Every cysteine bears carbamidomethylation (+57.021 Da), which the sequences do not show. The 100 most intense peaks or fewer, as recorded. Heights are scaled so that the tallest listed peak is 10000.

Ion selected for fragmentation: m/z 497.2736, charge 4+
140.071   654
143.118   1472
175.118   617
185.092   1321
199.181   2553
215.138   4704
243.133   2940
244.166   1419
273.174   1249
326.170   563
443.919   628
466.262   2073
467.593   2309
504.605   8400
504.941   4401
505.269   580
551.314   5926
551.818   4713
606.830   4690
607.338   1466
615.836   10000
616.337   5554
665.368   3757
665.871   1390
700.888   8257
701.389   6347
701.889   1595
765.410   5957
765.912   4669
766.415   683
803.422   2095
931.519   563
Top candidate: ETLLEAVEGIKEELKER (prob. 0.99)
Formula: C86H148N22O31; Source protein: UvrABC system protein B (uvrB, Q88LF9); Organism: Pseudomonas putida
Assigned peaks: 175.118 -> y1 | 215.138 -> TL internal | 243.133 -> LE internal | 273.174 -> y4^2 | 326.170 -> b3-H2O | 443.919 -> y11^3 | 466.262 -> y7^2 | 467.593 -> y12^3 | 551.314 -> y9^2 | 551.818 -> y9^2+i | 606.830 -> y10-H2O^2 | 615.836 -> y10^2 | 616.337 -> y10^2+i | 665.368 -> y11^2 | 665.871 -> y11^2+i | 700.888 -> y12^2 | 701.389 -> y12^2+i | 701.889 -> y12^2+2i | 765.410 -> y13^2 | 765.912 -> y13^2+i | 766.415 -> y13^2+2i | 803.422 -> y6 | 931.519 -> y7

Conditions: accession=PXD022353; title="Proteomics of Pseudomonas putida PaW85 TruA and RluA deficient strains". Sample: Pseudomonas putida KT2440. Sample conditions: strain: PaW85 (KT2440 isogenic); material: whole cells; genotype: rluA deletion; medium: M9 glucose + casamino acids; time: mid-log phase. Digest: trypsin. Mass spectrometer used: LTQ Orbitrap XL.